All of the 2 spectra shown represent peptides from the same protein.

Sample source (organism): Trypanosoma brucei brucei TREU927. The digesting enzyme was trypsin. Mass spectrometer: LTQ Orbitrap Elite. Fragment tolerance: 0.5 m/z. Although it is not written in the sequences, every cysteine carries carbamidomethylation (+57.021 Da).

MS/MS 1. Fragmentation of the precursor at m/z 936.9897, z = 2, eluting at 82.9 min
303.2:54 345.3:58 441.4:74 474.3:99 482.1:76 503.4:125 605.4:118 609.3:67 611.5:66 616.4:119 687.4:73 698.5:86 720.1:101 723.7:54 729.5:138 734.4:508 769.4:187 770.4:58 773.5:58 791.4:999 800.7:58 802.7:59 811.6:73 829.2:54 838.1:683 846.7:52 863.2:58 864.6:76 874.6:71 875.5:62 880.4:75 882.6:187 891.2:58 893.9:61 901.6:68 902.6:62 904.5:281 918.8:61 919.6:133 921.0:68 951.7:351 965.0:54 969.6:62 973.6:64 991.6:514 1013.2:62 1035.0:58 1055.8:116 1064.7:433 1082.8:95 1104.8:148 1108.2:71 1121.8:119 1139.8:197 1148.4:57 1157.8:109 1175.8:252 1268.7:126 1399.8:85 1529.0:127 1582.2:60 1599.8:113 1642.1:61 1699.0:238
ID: AADDVLIALSIGEMEAVR
Match confidence: 0.99
Peaks accounted for:
474.3,y_4
605.4,y_5
698.5,b_7
734.4,y_6
769.4,b_8
770.4,b_8 13C
773.5,y_7-18
791.4,y_7
864.6,b_9-18
882.6,b_9
901.6,y_17(2+)
904.5,y_8
951.7,b_10-18
969.6,b_10
973.6,y_9-18
991.6,y_9
1064.7,b_11-18
1082.8,b_11
1104.8,y_10
1121.8,b_12-18
1139.8,b_12
1157.8,y_11-18
1175.8,y_11
1268.7,b_13
1399.8,b_14
1529.0,b_15
1599.8,b_16
1699.0,b_17

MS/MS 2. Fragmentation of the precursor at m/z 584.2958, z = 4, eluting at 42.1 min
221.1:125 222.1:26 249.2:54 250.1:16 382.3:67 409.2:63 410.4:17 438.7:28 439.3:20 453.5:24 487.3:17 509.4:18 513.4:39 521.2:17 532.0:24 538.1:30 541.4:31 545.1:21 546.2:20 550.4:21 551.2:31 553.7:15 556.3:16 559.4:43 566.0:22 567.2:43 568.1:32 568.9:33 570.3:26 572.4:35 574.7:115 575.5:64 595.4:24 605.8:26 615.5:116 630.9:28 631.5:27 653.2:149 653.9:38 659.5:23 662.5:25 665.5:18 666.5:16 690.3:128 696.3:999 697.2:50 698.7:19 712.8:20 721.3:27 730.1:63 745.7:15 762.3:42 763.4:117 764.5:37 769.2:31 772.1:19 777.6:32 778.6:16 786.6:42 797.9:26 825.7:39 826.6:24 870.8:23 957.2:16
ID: TFELSRGPEGPTGELPAWPHR
Match confidence: 0.99
Peaks accounted for:
221.1,a_2
249.2,b_2
409.2,y_3
595.4,y_4
615.5,y_17(3+)
630.9,y_11(2+)
653.2,y_18(3+)
659.5,y_12(2+)
696.3,y_19(3+)
730.1,b_14(2+)
763.4,y_6
764.5,y_6 13C
786.6,b_15(2+)

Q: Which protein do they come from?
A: Uncharacterized protein (Tb04.3I12.420, Q583E6).

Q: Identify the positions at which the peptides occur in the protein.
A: AADDVLIALSIGEMEAVR (135-152), TFELSRGPEGPTGELPAWPHR (240-260).

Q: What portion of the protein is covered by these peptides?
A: The coverage comes to 39 of 319 residues, or 12%.